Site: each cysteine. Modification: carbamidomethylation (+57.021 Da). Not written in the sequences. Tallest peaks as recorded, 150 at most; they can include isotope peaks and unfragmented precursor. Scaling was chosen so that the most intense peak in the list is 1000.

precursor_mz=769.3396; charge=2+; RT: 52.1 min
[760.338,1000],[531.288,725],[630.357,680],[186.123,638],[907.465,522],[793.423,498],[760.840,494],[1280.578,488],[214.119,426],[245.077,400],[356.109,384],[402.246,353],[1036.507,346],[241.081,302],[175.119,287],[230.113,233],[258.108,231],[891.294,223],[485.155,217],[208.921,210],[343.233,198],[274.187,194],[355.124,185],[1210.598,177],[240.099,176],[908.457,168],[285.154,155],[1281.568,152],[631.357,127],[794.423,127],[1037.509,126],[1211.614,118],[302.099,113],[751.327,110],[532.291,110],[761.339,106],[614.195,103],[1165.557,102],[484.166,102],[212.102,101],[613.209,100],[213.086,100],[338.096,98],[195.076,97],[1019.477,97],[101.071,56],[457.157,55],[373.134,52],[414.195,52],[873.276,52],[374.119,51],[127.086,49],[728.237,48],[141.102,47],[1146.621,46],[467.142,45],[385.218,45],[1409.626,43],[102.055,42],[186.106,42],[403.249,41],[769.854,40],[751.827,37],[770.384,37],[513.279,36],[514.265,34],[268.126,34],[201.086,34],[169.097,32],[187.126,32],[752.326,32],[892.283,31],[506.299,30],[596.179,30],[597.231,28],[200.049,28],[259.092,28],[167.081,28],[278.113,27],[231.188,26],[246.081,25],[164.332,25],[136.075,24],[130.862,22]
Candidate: QEDEENYVEQVR
Match confidence: 0.99
Competing matches: none close
Mods: none | Calculated mass: 1536.6692 Da | Mass error: -3.0 ppm | Matched intensity: 72% | Backbone bonds with an ion: 11 of 11 | Observed mass: 1536.665 Da | Order not fixed by the main ion series: none
Peak assignments: 101.071 -> a1, 102.055 -> imm E, 136.075 -> imm Y, 175.119 -> y1, 230.113 -> a2, 240.099 -> b2-18, 241.081 -> b2-17, 245.077 -> internal-ED, 246.081 -> internal-ED isotope, 258.108 -> b2, 259.092 -> internal-EE, 274.187 -> y2, 278.113 -> internal-NY, 355.124 -> b3-18, 356.109 -> b3-17, 373.134 -> b3, 374.119 -> internal-EDE, 385.218 -> y3-17, 402.246 -> y3, 403.249 -> y3 isotope, 484.166 -> b4-18, 485.155 -> b4-17, 513.279 -> y4-18, 514.265 -> y4-17, 531.288 -> y4, 532.291 -> y4 isotope, 613.209 -> b5-18, 614.195 -> b5-17, 630.357 -> y5, 631.357 -> y5 isotope, 728.237 -> b6-17, 760.338 -> precursor-18^2+, 760.840 -> precursor-18^2+ isotope, 761.339 -> precursor-18^2+ 2nd isotope, 793.423 -> y6, 794.423 -> y6 isotope, 891.294 -> b7-17, 907.465 -> y7, 1019.477 -> y8-17, 1036.507 -> y8, 1037.509 -> y8 isotope, 1165.557 -> y9, 1280.578 -> y10, 1409.626 -> y11

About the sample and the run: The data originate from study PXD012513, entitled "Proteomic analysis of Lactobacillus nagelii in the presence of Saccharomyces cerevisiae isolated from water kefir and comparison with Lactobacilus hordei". Recorded for this sample: organism: Liquorilactobacillus hordei; strain: TMW 1.1822; material: whole culture cells; treatment: none (single culture); time: 10 hour; medium: water kefir medium. Protein cleavage by trypsin. These are HCD spectra acquired on Q Exactive HF.